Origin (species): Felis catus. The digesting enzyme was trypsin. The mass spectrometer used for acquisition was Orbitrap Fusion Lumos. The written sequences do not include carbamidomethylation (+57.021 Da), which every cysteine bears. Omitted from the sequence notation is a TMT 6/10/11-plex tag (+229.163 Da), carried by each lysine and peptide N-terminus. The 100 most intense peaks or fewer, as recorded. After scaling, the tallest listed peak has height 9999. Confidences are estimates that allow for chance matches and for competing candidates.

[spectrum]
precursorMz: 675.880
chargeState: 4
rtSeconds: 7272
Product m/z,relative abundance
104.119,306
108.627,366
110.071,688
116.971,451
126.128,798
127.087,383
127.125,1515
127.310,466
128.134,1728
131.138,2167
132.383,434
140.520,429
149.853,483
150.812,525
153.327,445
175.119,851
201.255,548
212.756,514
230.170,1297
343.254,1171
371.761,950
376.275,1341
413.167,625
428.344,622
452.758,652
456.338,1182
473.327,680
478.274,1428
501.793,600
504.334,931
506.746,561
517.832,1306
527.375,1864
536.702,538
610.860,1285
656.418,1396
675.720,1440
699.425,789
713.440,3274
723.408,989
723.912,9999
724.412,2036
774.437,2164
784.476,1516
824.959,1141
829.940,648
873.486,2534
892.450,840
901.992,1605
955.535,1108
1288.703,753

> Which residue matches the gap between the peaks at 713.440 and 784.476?
The distance between the peaks is 71.036, which fits the residue mass of alanine (A), 71.037.

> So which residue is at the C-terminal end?
It is arginine (R).

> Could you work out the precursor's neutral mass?
It comes to 2699.491 Da, via (m/z − 1.00728) × 4.

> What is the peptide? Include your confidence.
- IIAEGANGPTTPEADKIFLER, near certain, 99%

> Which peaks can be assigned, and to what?
126.128 = tag reporter, 127.125 = tag reporter, 128.134 = tag reporter, 131.138 = tag reporter, 175.119 = y1, 230.170 = cleaved tag, 343.254 = b1, 413.167 = internal-PEAD, 428.344 = a2, 456.338 = b2, 517.832 = y6++, 527.375 = b3, 610.860 = y8++, 656.418 = b4, 713.440 = b5, 723.912 = y10++, 724.412 = y10++ isotope, 774.437 = y11++, 784.476 = b6, 824.959 = y12++, 873.486 = y13++, 901.992 = y14++, 955.535 = b8

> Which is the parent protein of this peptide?
Glutamate dehydrogenase 1, mitochondrial (GLUD1, A0ABI7WMV6), residues 407 to 427.

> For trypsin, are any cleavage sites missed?
1 left uncut: after K16.